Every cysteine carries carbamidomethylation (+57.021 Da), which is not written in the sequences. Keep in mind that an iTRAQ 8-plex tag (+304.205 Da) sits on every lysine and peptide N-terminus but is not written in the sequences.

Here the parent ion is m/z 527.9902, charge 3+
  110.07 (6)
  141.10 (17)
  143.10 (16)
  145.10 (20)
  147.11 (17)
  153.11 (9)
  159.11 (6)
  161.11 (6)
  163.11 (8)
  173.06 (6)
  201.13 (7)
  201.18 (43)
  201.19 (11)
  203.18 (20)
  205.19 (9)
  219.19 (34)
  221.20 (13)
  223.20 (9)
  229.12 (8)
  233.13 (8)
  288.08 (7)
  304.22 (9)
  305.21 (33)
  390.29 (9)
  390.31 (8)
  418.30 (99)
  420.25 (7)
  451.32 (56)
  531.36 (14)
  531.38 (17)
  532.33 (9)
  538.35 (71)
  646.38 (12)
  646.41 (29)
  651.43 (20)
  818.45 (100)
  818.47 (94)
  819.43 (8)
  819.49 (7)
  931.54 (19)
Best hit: IIDGDILSK (0.99)
Chemical formula: C57[13C]14H124N16[15N]2O21
Share of listed intensity explained: 52%
Protein: PI31 proteasome regulator N-terminal domain-containing protein (Ahy_A05g025151, A0A445D833)
Taxon: Arachis hypogaea
Stretches of unproven order: G4-D5
Peak annotations: internal DG (173.06), internal ID (229.12), internal DGD (288.08), intact tag (305.21), a1 (390.31), b1 (418.30), y1 (451.32), b2 (531.38), y2 (538.35), b3 (646.41), y3 (651.43), b5 (818.45), b6 (931.54)

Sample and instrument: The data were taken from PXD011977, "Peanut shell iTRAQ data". The origin of the sample is Arachis hypogaea. Sample details: run type: fraction series; material: shell; extract: high-pH reversed-phase peptide fraction; itraq channels: mixed treatment conditions. Proteolytic enzyme: trypsin. Mass spectrometer: TripleTOF 5600.